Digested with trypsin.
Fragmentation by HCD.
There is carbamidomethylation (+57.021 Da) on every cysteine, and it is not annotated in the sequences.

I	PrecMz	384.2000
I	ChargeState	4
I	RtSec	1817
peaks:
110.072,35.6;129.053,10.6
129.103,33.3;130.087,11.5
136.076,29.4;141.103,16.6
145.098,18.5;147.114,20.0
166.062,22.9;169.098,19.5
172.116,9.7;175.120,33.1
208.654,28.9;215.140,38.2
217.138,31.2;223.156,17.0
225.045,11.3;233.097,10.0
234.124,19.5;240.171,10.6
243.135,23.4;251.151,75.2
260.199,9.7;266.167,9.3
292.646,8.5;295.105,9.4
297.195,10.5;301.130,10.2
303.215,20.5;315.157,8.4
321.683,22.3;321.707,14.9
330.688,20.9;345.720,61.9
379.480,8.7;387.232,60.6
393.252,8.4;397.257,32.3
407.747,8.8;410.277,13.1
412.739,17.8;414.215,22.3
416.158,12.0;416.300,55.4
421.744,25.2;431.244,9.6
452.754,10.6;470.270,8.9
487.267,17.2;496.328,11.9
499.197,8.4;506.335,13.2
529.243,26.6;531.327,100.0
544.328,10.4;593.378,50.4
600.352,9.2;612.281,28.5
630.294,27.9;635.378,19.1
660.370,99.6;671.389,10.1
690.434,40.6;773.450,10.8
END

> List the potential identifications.
  IHYDTMIEN[+0.9840]LKR: almost certain, 99%

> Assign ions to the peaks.
110.072,H immonium
136.076,Y immonium
175.120,y1
208.654,y3^2
215.140,int(IE-CO)
223.156,a2
233.097,int(TM)
243.135,int(IE)
251.151,b2
266.167,y4^2
301.130,int(HY)
303.215,y2
321.683,y5-H2O^2
330.688,y5^2
387.232,y6^2
414.215,b3
416.158,int(HYD)
416.300,y3
452.754,y7^2
529.243,b4
531.327,y4
612.281,b5-H2O
630.294,b5
660.370,y5
773.450,y6

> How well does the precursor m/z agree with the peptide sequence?
Against the calculated m/z of 384.1987, the error is +3.4 ppm.

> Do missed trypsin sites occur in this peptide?
No cut occurred after K11, so the count is 1.

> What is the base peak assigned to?
m/z 531.327: y4, the last 4 residues (NLKR), charge 1+.

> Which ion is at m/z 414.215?
m/z 414.215 is identified as b3, representing the first 3 residues (IHY), charge 1+.